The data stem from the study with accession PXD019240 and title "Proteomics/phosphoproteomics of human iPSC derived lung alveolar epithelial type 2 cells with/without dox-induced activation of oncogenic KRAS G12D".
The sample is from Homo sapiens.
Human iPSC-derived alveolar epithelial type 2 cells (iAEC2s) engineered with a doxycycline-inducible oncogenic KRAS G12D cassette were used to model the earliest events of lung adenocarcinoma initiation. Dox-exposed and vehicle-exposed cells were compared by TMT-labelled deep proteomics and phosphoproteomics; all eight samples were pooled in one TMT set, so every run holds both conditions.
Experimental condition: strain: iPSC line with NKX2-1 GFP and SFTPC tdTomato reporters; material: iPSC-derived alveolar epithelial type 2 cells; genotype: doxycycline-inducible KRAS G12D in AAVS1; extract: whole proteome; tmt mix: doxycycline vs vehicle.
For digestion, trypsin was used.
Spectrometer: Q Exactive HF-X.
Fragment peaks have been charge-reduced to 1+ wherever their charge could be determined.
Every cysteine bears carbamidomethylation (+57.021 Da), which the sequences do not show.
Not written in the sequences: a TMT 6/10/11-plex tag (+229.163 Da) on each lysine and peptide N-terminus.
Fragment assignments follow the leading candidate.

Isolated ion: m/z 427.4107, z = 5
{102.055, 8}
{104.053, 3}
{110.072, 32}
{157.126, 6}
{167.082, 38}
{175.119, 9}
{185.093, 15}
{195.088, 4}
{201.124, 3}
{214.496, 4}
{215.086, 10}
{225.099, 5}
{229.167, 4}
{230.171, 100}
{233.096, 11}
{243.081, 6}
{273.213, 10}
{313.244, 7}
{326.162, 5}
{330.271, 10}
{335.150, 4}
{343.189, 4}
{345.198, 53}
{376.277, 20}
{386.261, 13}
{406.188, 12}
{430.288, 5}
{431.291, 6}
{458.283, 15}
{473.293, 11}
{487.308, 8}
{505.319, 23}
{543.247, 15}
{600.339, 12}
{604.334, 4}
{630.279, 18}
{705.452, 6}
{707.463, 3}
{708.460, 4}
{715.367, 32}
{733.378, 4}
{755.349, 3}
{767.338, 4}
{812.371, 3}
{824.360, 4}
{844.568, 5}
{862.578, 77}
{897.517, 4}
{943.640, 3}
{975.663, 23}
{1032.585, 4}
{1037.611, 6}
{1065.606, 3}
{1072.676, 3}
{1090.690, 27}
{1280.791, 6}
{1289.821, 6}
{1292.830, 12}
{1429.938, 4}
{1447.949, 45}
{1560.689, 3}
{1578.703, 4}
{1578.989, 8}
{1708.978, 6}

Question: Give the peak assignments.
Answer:
230.171,cleaved tag
345.198,b(1)
110.072,imm(H)
630.279,y(5)
543.247,y(4)
458.283,b(2)
406.188,y(3)
175.119,y(1)
102.055,imm(E)
1037.611,a(7)
430.288,a(2)
824.360,y(7)
767.338,y(6)
1578.703,y(13)
897.517,b(5)
335.150,y(2)
1560.689,y(13)-18
1065.606,b(7)

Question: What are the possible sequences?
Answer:
1. DLPWRPAEDGHSHACR (0.99)